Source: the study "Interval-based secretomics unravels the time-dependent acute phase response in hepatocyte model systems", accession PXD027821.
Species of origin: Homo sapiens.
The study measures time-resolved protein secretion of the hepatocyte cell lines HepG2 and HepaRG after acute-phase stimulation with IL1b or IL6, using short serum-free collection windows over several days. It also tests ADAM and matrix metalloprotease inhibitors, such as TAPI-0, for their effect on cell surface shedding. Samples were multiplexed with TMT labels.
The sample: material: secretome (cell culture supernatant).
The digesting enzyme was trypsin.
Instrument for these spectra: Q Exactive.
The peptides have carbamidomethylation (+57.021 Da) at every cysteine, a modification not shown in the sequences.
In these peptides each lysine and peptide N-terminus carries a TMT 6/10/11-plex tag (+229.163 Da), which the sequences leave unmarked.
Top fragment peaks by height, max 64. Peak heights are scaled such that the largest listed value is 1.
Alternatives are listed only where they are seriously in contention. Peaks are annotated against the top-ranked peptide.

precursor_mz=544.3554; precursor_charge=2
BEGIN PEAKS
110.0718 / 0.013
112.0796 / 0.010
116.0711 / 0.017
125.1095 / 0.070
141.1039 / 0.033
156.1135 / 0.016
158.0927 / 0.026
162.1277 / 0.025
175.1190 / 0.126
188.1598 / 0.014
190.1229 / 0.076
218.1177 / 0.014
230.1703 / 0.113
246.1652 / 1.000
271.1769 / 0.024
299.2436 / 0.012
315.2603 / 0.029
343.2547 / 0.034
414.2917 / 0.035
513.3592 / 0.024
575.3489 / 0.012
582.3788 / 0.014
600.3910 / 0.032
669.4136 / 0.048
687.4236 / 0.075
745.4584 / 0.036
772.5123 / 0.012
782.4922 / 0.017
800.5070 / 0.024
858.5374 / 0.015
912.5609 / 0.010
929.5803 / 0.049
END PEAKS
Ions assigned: {"158.09": "y1-NH3", "175.12": "y1", "230.17": "whole tag", "271.18": "y2-NH3", "315.26": "a1", "343.25": "b1", "414.29": "b2", "513.36": "b3", "575.35": "y5", "582.38": "b4-H2O", "600.39": "b4", "669.41": "b5-H2O", "687.42": "b5", "745.46": "y7", "772.51": "a6", "782.49": "b6-H2O", "800.51": "b6"}
Assignment: LAVSSLLR
P(correct): 0.85
Competing matches: LGISSLIR (0.15)
More than one sequence is compatible with the scan.
Molecular formula: C46[13C]4H91N12[15N]O13
Calculated mass: 1086.6964 Da
Precursor error: -0.1 ppm
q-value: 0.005
From protein: Protein MON2 homolog (MON2, Q7Z3U7)